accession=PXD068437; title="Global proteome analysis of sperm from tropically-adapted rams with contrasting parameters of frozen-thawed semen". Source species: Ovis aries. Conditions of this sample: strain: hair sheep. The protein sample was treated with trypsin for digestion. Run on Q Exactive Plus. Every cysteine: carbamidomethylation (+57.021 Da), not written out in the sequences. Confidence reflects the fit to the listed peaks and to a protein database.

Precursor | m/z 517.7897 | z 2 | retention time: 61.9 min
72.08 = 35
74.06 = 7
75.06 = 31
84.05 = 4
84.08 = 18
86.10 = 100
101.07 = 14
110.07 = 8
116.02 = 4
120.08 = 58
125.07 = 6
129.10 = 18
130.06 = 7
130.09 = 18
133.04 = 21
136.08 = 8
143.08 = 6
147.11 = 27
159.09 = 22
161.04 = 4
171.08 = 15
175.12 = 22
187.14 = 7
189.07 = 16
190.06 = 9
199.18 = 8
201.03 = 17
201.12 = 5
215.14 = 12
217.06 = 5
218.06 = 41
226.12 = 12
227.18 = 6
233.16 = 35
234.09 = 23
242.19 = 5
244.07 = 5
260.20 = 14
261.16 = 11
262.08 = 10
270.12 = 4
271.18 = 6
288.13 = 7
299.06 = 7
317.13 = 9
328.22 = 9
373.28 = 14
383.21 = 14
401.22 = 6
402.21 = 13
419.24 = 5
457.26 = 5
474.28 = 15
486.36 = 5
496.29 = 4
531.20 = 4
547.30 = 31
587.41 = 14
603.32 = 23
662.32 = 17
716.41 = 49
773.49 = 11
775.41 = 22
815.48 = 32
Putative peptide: CTWTILLK [99%]
Mods: only the fixed ones | Elemental formula: C48H79N11O12S | Theoretical neutral mass: 1033.5630 Da | Intensity explained: 36% | Backbone bonds with an ion: 6 of 7 | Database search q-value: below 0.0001 | Stretches of unproven order: C1-T2
Annotation: immonium L/I at 86.10 | y1 at 147.11 | a2 at 234.09 | immonium W at 159.09 | a1 at 133.04 | immonium K-NH3 at 84.08 | y1-NH3 at 130.09 | y1-H2O at 129.10 | y5 at 587.41 | y3 at 373.28 | WTI-H2O internal at 383.21 | y2 at 260.20 | y6 at 773.49 | b2 at 262.08 | TIL internal at 328.22 | immonium T at 74.06 | WTI internal at 401.22 | b2-H2O at 244.07 | y4 at 486.36 | y2-H2O at 242.19 | b4-H2O at 531.20